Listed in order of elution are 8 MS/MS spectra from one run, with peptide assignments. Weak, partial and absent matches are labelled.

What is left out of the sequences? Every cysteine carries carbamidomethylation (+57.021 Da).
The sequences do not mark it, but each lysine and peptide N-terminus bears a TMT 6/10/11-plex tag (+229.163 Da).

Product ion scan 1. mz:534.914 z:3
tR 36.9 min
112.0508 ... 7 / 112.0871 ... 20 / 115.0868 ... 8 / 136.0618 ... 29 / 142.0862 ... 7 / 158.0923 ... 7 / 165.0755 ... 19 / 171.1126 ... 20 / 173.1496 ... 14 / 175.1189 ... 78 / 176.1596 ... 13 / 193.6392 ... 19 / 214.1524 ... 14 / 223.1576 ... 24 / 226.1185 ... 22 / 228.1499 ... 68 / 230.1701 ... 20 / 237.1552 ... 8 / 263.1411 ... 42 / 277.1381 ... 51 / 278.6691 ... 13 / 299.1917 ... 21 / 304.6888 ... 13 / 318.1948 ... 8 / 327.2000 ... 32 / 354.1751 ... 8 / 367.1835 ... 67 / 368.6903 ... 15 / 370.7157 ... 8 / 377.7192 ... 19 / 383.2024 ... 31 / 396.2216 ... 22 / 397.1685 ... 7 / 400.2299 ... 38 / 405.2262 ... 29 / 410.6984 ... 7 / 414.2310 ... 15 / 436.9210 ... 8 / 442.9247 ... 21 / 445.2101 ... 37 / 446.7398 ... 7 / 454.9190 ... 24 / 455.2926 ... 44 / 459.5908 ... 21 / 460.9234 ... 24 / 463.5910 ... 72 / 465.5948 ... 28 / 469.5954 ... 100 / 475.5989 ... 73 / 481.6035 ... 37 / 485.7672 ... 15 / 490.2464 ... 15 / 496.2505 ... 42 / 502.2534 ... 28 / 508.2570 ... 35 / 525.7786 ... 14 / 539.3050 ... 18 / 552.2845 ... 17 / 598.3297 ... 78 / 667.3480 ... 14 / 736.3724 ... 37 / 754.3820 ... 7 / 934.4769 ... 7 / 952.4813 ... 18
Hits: {"RS[Phospho]PTSS[Phospho]PTPQR": 0.85, "RS[Phospho]PTSSPT[Phospho]PQR": 0.05}
Chemical formula: C57[13C]4H106N19[15N]O26P2
Neutral mass: 1601.720 Da
Annotation (first sequence):
- y5, 598.3297
- y1, 175.1189
- b2-H3PO4++, 228.1499
- b4-H2O++, 367.1835
- b2++, 277.1381
- b2-H3PO4, 455.2926
- y3, 400.2299
- b4-H3PO4++, 327.2000
- y3-NH3, 383.2024
- precursor-H3PO4+++, 502.2534
- immonium R-NH3, 112.0871
- tag ion, 230.1701
- b1++, 193.6392
- y9-H3PO4, 952.4813
- y6-H3PO4, 667.3480
- b5-H3PO4++, 370.7157
- b5-H2O++, 410.6984
- y7-H3PO4, 754.3820
- y1-NH3, 158.0923

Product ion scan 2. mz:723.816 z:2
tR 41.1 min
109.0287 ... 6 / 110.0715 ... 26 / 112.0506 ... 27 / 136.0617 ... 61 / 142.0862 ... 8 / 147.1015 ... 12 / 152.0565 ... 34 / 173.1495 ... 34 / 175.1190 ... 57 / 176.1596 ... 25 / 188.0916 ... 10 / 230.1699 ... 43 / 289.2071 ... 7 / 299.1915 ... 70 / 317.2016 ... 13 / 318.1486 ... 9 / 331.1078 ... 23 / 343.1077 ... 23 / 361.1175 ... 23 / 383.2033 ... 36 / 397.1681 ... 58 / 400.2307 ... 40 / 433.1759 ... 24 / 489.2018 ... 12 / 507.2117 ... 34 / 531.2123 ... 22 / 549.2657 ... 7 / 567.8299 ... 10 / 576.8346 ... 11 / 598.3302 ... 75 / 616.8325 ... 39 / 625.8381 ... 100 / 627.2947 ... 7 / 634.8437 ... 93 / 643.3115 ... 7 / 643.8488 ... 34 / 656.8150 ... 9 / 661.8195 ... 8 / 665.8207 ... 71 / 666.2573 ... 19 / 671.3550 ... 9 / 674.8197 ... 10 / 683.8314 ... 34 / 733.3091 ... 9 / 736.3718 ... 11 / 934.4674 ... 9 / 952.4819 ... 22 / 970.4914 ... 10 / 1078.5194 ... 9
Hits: {"S[Phospho]PTSS[Phospho]PTPQR": 0.65, "S[Phospho]PTS[Phospho]SPTPQR": 0.10, "S[Phospho]PT[Phospho]SSPTPQR": 0.05, "S[Phospho]PTSSPT[Phospho]PQR": 0.05}
Neutral mass: 1445.617 Da
Annotation (first sequence):
- y5, 598.3302
- b1, 397.1681
- y1, 175.1190
- tag ion, 230.1699
- y3, 400.2307
- y3-NH3, 383.2033
- y9-H3PO4, 952.4819
- precursor-H3PO4++, 674.8197

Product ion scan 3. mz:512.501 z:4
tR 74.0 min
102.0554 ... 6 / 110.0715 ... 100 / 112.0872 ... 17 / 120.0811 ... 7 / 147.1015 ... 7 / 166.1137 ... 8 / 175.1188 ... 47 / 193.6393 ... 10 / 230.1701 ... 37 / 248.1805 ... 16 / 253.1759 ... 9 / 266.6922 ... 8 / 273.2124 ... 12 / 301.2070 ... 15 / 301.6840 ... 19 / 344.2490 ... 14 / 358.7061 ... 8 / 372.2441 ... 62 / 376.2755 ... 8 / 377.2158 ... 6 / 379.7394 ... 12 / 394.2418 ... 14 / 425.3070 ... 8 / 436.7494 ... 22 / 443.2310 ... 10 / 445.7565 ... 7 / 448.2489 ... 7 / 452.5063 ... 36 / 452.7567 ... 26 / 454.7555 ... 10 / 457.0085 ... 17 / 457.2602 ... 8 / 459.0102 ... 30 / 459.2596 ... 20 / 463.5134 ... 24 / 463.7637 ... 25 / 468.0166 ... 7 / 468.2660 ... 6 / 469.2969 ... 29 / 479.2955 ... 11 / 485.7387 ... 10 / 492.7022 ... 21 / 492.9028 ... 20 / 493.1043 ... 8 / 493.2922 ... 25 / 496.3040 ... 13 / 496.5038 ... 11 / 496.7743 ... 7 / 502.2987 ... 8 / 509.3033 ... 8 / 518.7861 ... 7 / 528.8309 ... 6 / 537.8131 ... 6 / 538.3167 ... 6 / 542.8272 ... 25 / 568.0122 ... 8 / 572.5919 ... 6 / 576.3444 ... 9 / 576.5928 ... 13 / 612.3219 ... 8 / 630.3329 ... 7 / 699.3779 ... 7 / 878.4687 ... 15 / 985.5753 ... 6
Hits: {"RFS[Phospho]NVGLVHTS[Phospho]ERR": 0.70, "RFS[Phospho]NVGLVHT[Phospho]SERR": 0.30}
Neutral mass: 2045.975 Da
Annotation (first sequence):
- immonium H, 110.0715
- y1, 175.1188
- tag ion, 230.1701
- b8-H3PO4++, 542.8272
- b7-H3PO4++, 493.2922
- b6-H3PO4++, 436.7494
- b3-H3PO4++, 301.6840
- immonium R-NH3, 112.0872
- b6++, 485.7387
- b1++, 193.6393
- y3-NH3, 443.2310
- y2++, 166.1137
- b4-H3PO4++, 358.7061
- immonium F, 120.0811
- y9-H3PO4++, 518.7861
- y5-H3PO4, 630.3329
- immonium E, 102.0554
- b7-H3PO4, 985.5753

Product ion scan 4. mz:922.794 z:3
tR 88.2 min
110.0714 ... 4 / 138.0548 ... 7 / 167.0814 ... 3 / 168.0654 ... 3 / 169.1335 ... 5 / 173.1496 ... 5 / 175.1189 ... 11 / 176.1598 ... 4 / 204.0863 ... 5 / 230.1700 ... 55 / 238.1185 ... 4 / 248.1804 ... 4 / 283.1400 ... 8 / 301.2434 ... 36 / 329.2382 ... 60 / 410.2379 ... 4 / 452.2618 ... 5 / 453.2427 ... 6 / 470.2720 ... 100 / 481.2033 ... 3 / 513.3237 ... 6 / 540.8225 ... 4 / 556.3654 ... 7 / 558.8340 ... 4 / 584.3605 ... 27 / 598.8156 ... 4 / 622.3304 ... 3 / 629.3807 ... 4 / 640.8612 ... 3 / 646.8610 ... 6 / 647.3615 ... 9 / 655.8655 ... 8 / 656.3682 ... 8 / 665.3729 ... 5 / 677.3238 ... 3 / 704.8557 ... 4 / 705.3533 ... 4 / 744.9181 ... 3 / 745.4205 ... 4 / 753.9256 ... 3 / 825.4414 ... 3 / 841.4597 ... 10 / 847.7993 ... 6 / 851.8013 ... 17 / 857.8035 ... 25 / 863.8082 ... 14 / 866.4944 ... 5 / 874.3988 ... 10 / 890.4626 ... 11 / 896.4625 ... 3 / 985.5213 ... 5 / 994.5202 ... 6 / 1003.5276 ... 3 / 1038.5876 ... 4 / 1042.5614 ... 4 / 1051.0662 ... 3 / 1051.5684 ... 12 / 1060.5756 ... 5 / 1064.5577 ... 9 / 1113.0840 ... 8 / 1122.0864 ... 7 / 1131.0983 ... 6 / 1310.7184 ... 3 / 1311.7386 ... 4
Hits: {"VPSAPGQES[Phospho]PVPDTKST[Phospho]PPTR": 0.60, "VPSAPGQES[Phospho]PVPDT[Phospho]KSTPPTR": 0.15, "VPSAPGQES[Phospho]PVPDTKS[Phospho]TPPTR": 0.15}
Neutral mass: 2765.360 Da
Annotation (first sequence):
- y4, 470.2720
- b1, 329.2382
- tag ion, 230.1700
- a1, 301.2434
- b4, 584.3605
- y1, 175.1189
- b9-H3PO4, 1064.5577
- y10-H3PO4++ isotope, 656.3682
- y10-H3PO4++, 655.8655
- internal PGQ, 283.1400
- a4, 556.3654
- y4-NH3, 453.2427
- b3, 513.3237
- y4-H2O, 452.2618
- b7, 866.4944
- y10++ isotope, 705.3533
- y8++, 598.8156
- y10++, 704.8557
- y10-H3PO4, 1310.7184
- y12-H3PO4++, 753.9256

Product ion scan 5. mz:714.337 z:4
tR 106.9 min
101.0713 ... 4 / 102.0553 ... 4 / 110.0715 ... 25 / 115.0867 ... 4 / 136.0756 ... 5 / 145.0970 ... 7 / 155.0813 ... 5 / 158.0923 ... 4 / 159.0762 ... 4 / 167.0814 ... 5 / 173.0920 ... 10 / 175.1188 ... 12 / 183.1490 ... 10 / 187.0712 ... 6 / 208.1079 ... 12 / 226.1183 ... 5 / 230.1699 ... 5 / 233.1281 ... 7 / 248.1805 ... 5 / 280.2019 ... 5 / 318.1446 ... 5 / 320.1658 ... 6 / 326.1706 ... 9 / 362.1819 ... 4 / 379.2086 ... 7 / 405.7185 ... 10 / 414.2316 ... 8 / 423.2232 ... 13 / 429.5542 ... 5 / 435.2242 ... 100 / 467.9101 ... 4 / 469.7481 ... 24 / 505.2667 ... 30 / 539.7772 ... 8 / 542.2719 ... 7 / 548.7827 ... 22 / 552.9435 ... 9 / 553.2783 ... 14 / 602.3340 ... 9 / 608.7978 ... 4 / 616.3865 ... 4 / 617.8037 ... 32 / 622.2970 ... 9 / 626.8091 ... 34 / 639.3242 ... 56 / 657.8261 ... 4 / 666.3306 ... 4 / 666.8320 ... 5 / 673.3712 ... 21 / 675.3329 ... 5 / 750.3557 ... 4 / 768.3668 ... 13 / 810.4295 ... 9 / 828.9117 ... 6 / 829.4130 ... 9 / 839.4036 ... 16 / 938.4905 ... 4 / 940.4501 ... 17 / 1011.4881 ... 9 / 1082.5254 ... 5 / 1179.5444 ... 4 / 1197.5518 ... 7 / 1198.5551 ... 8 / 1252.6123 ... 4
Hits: {"ETAAAHQASSS[Phospho]PPIDAATAEPYGFR": 0.60, "ETAAAHQAS[Phospho]SSPPIDAATAEPYGFR": 0.20, "ETAAAHQASS[Phospho]SPPIDAATAEPYGFR": 0.20}
Neutral mass: 2853.319 Da
Annotation (first sequence):
- y5, 639.3242
- b11-H3PO4++, 626.8091
- b8++, 505.2667
- immonium H, 110.0715
- b7++, 469.7481
- b9++, 548.7827
- b5, 673.3712
- y8, 940.4501
- y7, 839.4036
- y6, 768.3668
- internal PPID, 423.2232
- y1, 175.1188
- b6++, 405.7185
- internal TA, 173.0920
- y9, 1011.4881
- y5-NH3, 622.2970
- b6, 810.4295
- internal PID, 326.1706
- b4, 602.3340
- b9-H2O++, 539.7772
- y11 isotope, 1198.5551
- internal TA-CO, 145.0970
- y4, 542.2719
- y3, 379.2086
- y11, 1197.5518
- internal DA, 187.0712
- y5++, 320.1658
- b12-H3PO4++, 675.3329
- tag ion, 230.1699
- internal TA-H2O, 155.0813
- y10, 1082.5254
- immonium Y, 136.0756
- internal PYG, 318.1446
- y1-NH3, 158.0923
- b7, 938.4905
- b11-H3PO4, 1252.6123
- internal AS, 159.0762
- immonium Q, 101.0713
- immonium E, 102.0553
- y6-H2O, 750.3557
- y3-NH3, 362.1819
- y11-H2O, 1179.5444

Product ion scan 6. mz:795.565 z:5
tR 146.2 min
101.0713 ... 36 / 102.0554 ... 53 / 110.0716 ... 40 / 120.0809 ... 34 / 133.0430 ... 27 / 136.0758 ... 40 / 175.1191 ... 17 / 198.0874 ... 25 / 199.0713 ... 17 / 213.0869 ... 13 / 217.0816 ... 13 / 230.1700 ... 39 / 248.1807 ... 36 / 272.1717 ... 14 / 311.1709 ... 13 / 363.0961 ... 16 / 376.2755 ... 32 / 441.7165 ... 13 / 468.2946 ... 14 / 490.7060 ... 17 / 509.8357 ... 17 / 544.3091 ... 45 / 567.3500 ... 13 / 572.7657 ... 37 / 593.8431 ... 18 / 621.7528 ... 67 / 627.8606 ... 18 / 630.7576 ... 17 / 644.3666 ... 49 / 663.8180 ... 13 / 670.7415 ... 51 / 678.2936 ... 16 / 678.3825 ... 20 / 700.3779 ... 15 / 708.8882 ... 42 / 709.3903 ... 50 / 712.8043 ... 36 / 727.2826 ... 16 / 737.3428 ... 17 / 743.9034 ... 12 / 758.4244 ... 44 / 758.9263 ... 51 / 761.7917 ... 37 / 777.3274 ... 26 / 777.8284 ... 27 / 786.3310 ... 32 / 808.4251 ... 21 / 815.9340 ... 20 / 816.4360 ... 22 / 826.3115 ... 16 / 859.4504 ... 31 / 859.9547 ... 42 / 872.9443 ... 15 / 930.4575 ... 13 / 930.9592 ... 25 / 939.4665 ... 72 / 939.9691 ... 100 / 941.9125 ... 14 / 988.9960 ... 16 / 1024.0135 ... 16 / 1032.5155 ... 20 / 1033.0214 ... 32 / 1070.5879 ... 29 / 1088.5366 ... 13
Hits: {"RGS[Phospho]DAS[Phospho]DFDISEIQSVCSDVETVPQTHRPVPR": 0.99}
Chemical formula: C157[13C]4H260N47[15N]O63P2S
Neutral mass: 3972.789 Da
Annotation:
- y16++ isotope, 939.9691
- y16++, 939.4665
- b9-H3PO4++, 621.7528
- immonium E, 102.0554
- y13++ isotope, 758.9263
- b9++, 670.7415
- y12++ isotope, 709.3903
- y11++, 644.3666
- y9++, 544.3091
- y13++, 758.4244
- y12++, 708.8882
- y15++ isotope, 859.9547
- immonium H, 110.0716
- tag ion, 230.1700
- b11-H2O++, 761.7917
- immonium Q, 101.0713
- immonium F, 120.0809
- y18++ isotope, 1033.0214
- b12-H3PO4++, 786.3310
- y15++, 859.4504
- y9-NH3, 1070.5879
- immonium C(cam), 133.0430
- y16-NH3++, 930.9592
- y14++ isotope, 816.4360
- y18++, 1032.5155
- y14++, 815.9340
- y10++, 593.8431
- y1, 175.1191
- internal SE-H2O, 199.0713
- b7-H3PO4++, 490.7060
- b10-H3PO4++, 678.2936
- y17++, 988.9960
- b10++, 727.2826
- b12-H2O++, 826.3115
- internal CSD, 363.0961
- y12-NH3++, 700.3779
- y4, 468.2946
- y2, 272.1717
- internal SE, 217.0816
- y16-H2O++, 930.4575

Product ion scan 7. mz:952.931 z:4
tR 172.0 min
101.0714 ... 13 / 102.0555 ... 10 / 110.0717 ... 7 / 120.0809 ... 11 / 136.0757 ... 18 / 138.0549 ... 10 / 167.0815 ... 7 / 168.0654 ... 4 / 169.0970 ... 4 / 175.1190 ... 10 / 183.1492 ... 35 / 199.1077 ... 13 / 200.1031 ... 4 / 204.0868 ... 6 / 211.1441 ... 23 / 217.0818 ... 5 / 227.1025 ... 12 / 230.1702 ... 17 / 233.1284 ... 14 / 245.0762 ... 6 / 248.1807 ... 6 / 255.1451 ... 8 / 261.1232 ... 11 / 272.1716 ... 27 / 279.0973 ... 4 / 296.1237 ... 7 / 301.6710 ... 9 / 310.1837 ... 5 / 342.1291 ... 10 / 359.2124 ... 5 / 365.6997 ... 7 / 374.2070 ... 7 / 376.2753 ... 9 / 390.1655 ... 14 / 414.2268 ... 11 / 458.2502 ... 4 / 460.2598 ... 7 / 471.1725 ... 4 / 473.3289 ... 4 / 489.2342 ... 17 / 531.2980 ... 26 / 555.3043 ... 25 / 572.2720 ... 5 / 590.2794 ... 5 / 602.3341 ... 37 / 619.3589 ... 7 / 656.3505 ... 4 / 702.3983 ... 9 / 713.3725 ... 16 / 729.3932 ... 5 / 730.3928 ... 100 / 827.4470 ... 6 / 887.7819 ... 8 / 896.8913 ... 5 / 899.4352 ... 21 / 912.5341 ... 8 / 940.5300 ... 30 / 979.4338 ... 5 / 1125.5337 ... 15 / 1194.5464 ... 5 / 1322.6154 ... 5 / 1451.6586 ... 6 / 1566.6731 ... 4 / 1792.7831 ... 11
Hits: {"ETAAQPLPLYDTPYEPEDEGAS[Phospho]PEGEGTPWPR": 0.99}
Chemical formula: C163[13C]4H244N38[15N]O61P
Neutral mass: 3807.695 Da
Annotation:
- b5, 730.3928
- b4, 602.3341
- internal PL-CO, 183.1492
- b7, 940.5300
- y2, 272.1716
- b3, 531.2980
- y4, 555.3043
- internal PL, 211.1441
- y8, 899.4352
- immonium Y, 136.0757
- tag ion, 230.1702
- internal PLYD, 489.2342
- y6, 713.3725
- y10, 1125.5337
- internal PYE, 390.1655
- internal PY-CO, 233.1284
- immonium Q, 101.0714
- internal TP, 199.1077
- internal EP, 227.1025
- internal PY, 261.1232
- y17-H3PO4, 1792.7831
- y1, 175.1190
- immonium E, 102.0555
- internal PED, 342.1291
- a5, 702.3983
- y2-NH3, 255.1451
- a7, 912.5341
- b2, 460.2598
- internal PLY, 374.2070
- internal ED, 245.0762
- b6, 827.4470
- y14-H3PO4, 1451.6586
- y17-H3PO4++, 896.8913
- y13-H3PO4, 1322.6154
- internal PLYDT, 590.2794
- b1, 359.2124
- y11-H3PO4, 1194.5464
- internal DT, 217.0818
- internal YD, 279.0973
- internal EPED, 471.1725
- internal AQ, 200.1031
- y3, 458.2502
- y5, 656.3505
- y15-H3PO4, 1566.6731

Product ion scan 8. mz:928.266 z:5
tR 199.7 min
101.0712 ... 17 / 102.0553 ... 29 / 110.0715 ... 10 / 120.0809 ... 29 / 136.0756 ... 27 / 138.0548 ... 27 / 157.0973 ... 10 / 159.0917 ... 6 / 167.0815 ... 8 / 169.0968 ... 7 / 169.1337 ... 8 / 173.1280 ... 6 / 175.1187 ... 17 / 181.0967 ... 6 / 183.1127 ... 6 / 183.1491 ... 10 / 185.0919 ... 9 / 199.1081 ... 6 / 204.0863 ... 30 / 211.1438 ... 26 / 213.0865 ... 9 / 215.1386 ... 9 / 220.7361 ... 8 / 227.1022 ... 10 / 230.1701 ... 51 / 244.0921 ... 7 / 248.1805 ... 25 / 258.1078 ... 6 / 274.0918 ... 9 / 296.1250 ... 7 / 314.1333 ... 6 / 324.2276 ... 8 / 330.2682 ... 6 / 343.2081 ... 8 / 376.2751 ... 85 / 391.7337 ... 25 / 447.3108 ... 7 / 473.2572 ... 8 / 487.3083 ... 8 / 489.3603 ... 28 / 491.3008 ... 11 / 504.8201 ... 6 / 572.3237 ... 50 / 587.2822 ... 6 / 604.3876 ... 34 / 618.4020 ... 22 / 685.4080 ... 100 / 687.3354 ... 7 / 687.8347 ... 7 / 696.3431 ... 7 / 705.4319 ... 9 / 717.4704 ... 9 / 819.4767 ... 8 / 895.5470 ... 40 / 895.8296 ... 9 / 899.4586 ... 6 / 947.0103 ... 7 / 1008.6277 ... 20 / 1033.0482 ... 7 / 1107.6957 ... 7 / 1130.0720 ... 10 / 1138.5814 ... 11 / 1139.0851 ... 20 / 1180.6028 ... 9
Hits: {"ENVIPLLVTS[Phospho]NSDQFLTT[Phospho]PDGDEKDITQENSELK": 0.20, "ENVIPLLVTSNS[Phospho]DQFLTT[Phospho]PDGDEKDITQENSELK": 0.15, "ENVIPLLVT[Phospho]SNSDQFLTT[Phospho]PDGDEKDITQENSELK": 0.10, "ENVIPLLVTS[Phospho]NS[Phospho]DQFLTTPDGDEKDITQENSELK": 0.10, "another sequence or form": 0.45}
Neutral mass: 4636.294 Da
Annotation (first sequence):
- b4, 685.4080
- y1, 376.2751
- tag ion, 230.1701
- b3, 572.3237
- b6, 895.5470
- immonium E, 102.0553
- immonium F, 120.0809
- y2, 489.3603
- internal IP, 211.1438
- y3, 618.4020
- y16++ isotope, 1139.0851
- b7, 1008.6277
- immonium Q, 101.0712
- y16++, 1138.5814
- y16-NH3++, 1130.0720
- internal IP-CO, 183.1491
- internal PD, 213.0865
- internal LT, 215.1386
- y4, 705.4319
- internal PD-CO, 185.0919
- y5, 819.4767
- internal EK, 487.3083
- b2, 473.2572
- internal IPL, 324.2276
- b8, 1107.6957
- internal DQ, 244.0921
- internal QE, 258.1078

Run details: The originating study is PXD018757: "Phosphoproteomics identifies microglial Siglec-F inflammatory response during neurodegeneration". The sample was obtained from Mus musculus. The sample: method: TMT labelled, phosphopeptide enrichment, LC-MS/MS. Proteolysis was carried out with trypsin. Precursor fragmentation: HCD.